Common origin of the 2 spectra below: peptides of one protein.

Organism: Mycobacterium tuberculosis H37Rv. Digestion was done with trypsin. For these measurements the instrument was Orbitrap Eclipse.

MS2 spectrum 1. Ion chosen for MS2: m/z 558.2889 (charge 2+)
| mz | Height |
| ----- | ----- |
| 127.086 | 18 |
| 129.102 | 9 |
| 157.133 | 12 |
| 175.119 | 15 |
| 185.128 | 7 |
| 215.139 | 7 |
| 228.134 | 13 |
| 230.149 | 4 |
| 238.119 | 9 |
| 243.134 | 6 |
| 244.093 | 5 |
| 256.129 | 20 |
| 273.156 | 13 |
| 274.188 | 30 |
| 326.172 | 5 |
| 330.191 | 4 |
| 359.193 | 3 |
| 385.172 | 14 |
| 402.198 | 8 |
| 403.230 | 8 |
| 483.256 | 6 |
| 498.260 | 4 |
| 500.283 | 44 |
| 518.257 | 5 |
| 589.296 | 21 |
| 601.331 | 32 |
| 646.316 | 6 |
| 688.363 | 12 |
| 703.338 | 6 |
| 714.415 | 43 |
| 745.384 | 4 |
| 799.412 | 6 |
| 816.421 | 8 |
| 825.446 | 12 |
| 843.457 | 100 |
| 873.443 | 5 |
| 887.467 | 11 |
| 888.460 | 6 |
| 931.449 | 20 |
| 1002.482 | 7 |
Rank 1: LADQVADEVR
P(correct): 99%
Not ruled out: none
Peaks accounted for: 175.119 y1 | 274.188 y2 | 403.230 y3 | 518.257 y4 | 589.296 y5 | 688.363 y6 | 816.421 y7 | 931.449 y8 | 1002.482 y9 | 185.128 b2 | 157.133 a2

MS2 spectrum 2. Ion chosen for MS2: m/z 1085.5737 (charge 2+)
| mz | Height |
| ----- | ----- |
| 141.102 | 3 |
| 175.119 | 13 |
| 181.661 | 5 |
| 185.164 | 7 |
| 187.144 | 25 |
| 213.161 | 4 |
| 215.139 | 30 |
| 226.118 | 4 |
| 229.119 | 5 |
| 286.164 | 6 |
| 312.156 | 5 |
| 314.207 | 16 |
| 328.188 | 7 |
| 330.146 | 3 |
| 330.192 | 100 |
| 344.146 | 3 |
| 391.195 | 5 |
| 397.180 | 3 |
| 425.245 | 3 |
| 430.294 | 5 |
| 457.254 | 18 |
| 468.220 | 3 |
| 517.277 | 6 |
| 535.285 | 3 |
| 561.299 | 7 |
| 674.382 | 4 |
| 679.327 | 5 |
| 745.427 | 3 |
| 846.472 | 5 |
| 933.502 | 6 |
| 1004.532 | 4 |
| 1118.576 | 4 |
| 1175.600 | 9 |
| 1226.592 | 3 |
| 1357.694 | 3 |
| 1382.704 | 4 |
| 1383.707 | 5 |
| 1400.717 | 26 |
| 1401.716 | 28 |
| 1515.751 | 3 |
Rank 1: TLVIDLDPQGNASTALGITDR
P(correct): 99%
Not ruled out: none
Peaks accounted for: 175.119 y1 | 391.195 y3 | 561.299 y5 | 674.382 y6 | 745.427 y7 | 846.472 y8 | 933.502 y9 | 1004.532 y10 | 1118.576 y11 | 1175.600 y12 | 1400.717 y14 | 1515.751 y15 | 215.139 b2 | 314.207 b3 | 1382.704 y14-H2O | 1383.707 y14-NH3 | 187.144 a2 | 185.164 internal LV-CO | 213.161 internal LV | 226.118 internal PQ | 229.119 internal ID | 328.188 internal VID | 344.146 internal DLD | 397.180 internal PQGN | 468.220 internal PQGNA | 1401.716 y14 iso1

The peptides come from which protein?
Probable chromosome partitioning protein ParA (parA, Q1LVD4).

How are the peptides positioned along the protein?
TLVIDLDPQGNASTALGITDR (116-136), LADQVADEVR (277-286).

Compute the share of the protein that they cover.
That is 31 of 347 residues, so 9%.